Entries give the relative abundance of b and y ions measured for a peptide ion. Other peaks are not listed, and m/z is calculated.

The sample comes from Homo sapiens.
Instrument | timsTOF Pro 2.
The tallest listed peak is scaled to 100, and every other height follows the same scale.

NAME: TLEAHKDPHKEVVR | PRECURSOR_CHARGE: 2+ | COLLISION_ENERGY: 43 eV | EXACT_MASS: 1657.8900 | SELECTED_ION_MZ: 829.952
| m/z | relative abundance | ion |
| :-: | :-: | :-: |
| 552.278 | 79 | b5 |
| 795.400 | 100 | b7 |
| 864.505 | 65 | y7 |
| 1107.627 | 63 | y9 |
| 1444.766 | 79 | y12 |

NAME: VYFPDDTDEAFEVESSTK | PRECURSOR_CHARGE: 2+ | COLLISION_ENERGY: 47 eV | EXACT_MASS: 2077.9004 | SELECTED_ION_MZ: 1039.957
| m/z | relative abundance | ion |
| :-: | :-: | :-: |
| 263.139 | 83 | b2 |
| 410.207 | 61 | b3 |
| 551.267 | 93 | y5 |
| 650.336 | 64 | y6 |
| 737.314 | 58 | b6 |
| 779.378 | 56 | y7 |
| 926.447 | 100 | y8 |
| 953.389 | 44 | b8 |
| 1126.526 | 57 | y10 |
| 1241.553 | 39 | y11 |
| 1300.537 | 48 | b11 |
| 1342.601 | 69 | y12 |
| 1669.708 | 61 | y15 |

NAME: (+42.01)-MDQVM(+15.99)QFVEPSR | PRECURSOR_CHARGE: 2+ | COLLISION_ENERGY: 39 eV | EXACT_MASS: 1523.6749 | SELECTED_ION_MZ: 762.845
| m/z | relative abundance | ion |
| :-: | :-: | :-: |
| 262.151 | 32 | y2 |
| 359.204 | 61 | y3 |
| 417.144 | 69 | b3 |
| 488.246 | 100 | y4 |
| 516.212 | 6 | b4 |
| 663.248 | 81 | b5 |
| 734.383 | 22 | y6 |
| 862.442 | 63 | y7 |
| 938.375 | 27 | b7 |
| 1009.477 | 24 | y8 |
| 1037.443 | 22 | b8 |
| 1108.546 | 21 | y9 |

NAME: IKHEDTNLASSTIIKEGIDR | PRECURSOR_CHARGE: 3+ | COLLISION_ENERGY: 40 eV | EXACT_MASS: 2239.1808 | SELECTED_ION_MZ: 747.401
| m/z | relative abundance | ion |
| :-: | :-: | :-: |
| 242.186 | 57 | b2 |
| 379.245 | 47 | b3 |
| 460.251 | 70 | y4 |
| 472.282 | 44 | y8^2 |
| 508.288 | 64 | b4 |
| 511.767 | 91 | b9^2 |
| 522.806 | 97 | y9^2 |
| 566.322 | 76 | y10^2 |
| 589.294 | 75 | y5 |
| 609.838 | 26 | y11^2 |
| 623.315 | 54 | b5 |
| 645.357 | 100 | y12^2 |
| 649.323 | 94 | b12^2 |
| 701.899 | 61 | y13^2 |
| 717.389 | 80 | y6 |
| 830.473 | 46 | y7 |
| 838.405 | 19 | b7 |
| 866.957 | 56 | y16^2 |
| 931.479 | 75 | y17^2 |
| 943.557 | 38 | y8 |
| 951.489 | 52 | b8 |
| 1000.008 | 70 | y18^2 |
| 1022.527 | 45 | b9 |
| 1044.605 | 46 | y9 |
| 1064.056 | 69 | y19^2 |
| 1218.669 | 38 | y11 |
| 1297.638 | 56 | b12 |

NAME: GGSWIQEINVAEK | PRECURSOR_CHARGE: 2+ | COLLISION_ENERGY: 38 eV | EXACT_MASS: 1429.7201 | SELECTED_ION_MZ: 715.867
| m/z | relative abundance | ion |
| :-: | :-: | :-: |
| 276.155 | 25 | y2 |
| 347.193 | 57 | y3 |
| 388.162 | 49 | b4 |
| 446.261 | 42 | y4 |
| 501.246 | 96 | b5 |
| 560.304 | 41 | y5 |
| 629.304 | 41 | b6 |
| 673.388 | 98 | y6 |
| 758.347 | 38 | b7 |
| 802.430 | 88 | y7 |
| 871.431 | 71 | b8 |
| 930.489 | 100 | y8 |
| 985.474 | 20 | b9 |
| 1043.573 | 87 | y9 |
| 1155.579 | 26 | b11 |
| 1229.652 | 21 | y10 |
| 1284.622 | 56 | b12 |

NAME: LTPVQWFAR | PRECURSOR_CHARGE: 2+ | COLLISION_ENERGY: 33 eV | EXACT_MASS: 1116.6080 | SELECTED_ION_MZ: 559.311
| m/z | relative abundance | ion |
| :-: | :-: | :-: |
| 393.224 | 39 | y3 |
| 579.304 | 26 | y4 |
| 707.362 | 30 | y5 |
| 725.398 | 24 | b6 |
| 806.431 | 44 | y6 |
| 903.484 | 100 | y7 |
| 1004.531 | 16 | y8 |

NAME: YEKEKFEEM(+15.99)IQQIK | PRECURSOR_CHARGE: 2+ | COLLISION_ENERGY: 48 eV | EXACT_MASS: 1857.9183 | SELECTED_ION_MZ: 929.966
| m/z | relative abundance | ion |
| :-: | :-: | :-: |
| 293.113 | 31 | b2 |
| 388.255 | 79 | y3 |
| 516.314 | 73 | y4 |
| 550.251 | 20 | b4 |
| 678.346 | 40 | b5 |
| 776.433 | 46 | y6 |
| 825.414 | 47 | b6 |
| 905.476 | 36 | y7 |
| 954.457 | 100 | b7 |
| 1034.519 | 39 | y8 |
| 1083.499 | 31 | b8 |
| 1181.587 | 99 | y9 |
| 1309.682 | 35 | y10 |
| 1343.619 | 54 | b10 |
| 1471.677 | 34 | b11 |

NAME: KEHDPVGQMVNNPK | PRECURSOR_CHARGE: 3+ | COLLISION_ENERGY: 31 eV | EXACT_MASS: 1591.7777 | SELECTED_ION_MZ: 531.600
| m/z | relative abundance | ion |
| :-: | :-: | :-: |
| 198.106 | 41 | b3^2 |
| 244.166 | 23 | y2 |
| 255.619 | 6 | b4^2 |
| 358.208 | 32 | y3 |
| 395.204 | 15 | b3 |
| 415.713 | 34 | y7^2 |
| 446.220 | 20 | b8^2 |
| 472.251 | 35 | y4 |
| 510.231 | 18 | b4 |
| 511.740 | 21 | b9^2 |
| 542.284 | 25 | y10^2 |
| 571.320 | 100 | y5 |
| 599.798 | 31 | y11^2 |
| 607.283 | 21 | b5 |
| 618.296 | 29 | b11^2 |
| 702.360 | 24 | y6 |
| 706.352 | 30 | b6 |
| 763.373 | 21 | b7 |
| 830.419 | 16 | y7 |
| 887.440 | 20 | y8 |
| 891.432 | 15 | b8 |
| 986.509 | 17 | y9 |
| 1022.472 | 24 | b9 |
| 1083.562 | 26 | y10 |

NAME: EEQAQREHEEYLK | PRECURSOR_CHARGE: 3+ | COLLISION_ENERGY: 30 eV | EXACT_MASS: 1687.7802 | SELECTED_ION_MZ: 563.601
| m/z | relative abundance | ion |
| :-: | :-: | :-: |
| 259.092 | 51 | b2 |
| 409.706 | 47 | y6^2 |
| 423.260 | 35 | y3 |
| 552.278 | 81 | y8^2 |
| 552.303 | 41 | y4 |
| 569.250 | 64 | b9^2 |
| 586.247 | 100 | b5 |
| 616.307 | 61 | y9^2 |
| 633.771 | 60 | b10^2 |
| 651.826 | 71 | y10^2 |
| 681.345 | 87 | y5 |
| 715.303 | 65 | b11^2 |
| 715.855 | 79 | y11^2 |
| 771.845 | 55 | b12^2 |
| 780.376 | 32 | y12^2 |
| 818.404 | 44 | y6 |
| 871.390 | 21 | b7 |
| 1137.492 | 32 | b9 |

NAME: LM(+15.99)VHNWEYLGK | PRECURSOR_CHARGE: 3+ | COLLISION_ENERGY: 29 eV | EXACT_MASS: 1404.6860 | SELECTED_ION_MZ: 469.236
| m/z | relative abundance | ion |
| :-: | :-: | :-: |
| 306.152 | 52 | b5^2 |
| 317.218 | 38 | y3 |
| 399.192 | 37 | b6^2 |
| 463.713 | 63 | b7^2 |
| 480.282 | 38 | y4 |
| 497.254 | 45 | b4 |
| 523.756 | 63 | y8^2 |
| 573.291 | 44 | y9^2 |
| 609.324 | 7 | y5 |
| 611.297 | 52 | b5 |
| 646.808 | 100 | y10^2 |
| 795.404 | 65 | y6 |
| 797.376 | 49 | b6 |
| 909.446 | 38 | y7 |
| 926.419 | 65 | b7 |
| 1046.505 | 37 | y8 |
| 1089.482 | 73 | b8 |

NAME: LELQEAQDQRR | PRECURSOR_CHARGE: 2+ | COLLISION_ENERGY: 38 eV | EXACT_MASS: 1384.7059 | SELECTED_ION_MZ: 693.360
| m/z | relative abundance | ion |
| :-: | :-: | :-: |
| 459.279 | 53 | y3 |
| 484.277 | 66 | b4 |
| 613.319 | 36 | b5 |
| 684.356 | 100 | b6 |
| 902.444 | 91 | y7 |
| 927.442 | 84 | b8 |
| 1211.601 | 18 | b10 |
| 1272.629 | 21 | y10 |

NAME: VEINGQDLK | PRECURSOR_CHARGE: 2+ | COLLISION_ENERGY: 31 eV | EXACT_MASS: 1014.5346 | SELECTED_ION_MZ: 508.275
| m/z | relative abundance | ion |
| :-: | :-: | :-: |
| 260.197 | 46 | y2 |
| 375.224 | 45 | y3 |
| 503.282 | 61 | y4 |
| 513.267 | 14 | b5 |
| 756.352 | 51 | b7 |
| 787.431 | 100 | y7 |

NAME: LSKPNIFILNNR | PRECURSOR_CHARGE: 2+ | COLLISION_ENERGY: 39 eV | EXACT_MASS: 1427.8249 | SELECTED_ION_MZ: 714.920
| m/z | relative abundance | ion |
| :-: | :-: | :-: |
| 329.218 | 94 | b3 |
| 776.441 | 30 | y6 |
| 800.466 | 64 | b7 |
| 889.525 | 100 | y7 |
| 1100.621 | 79 | y9 |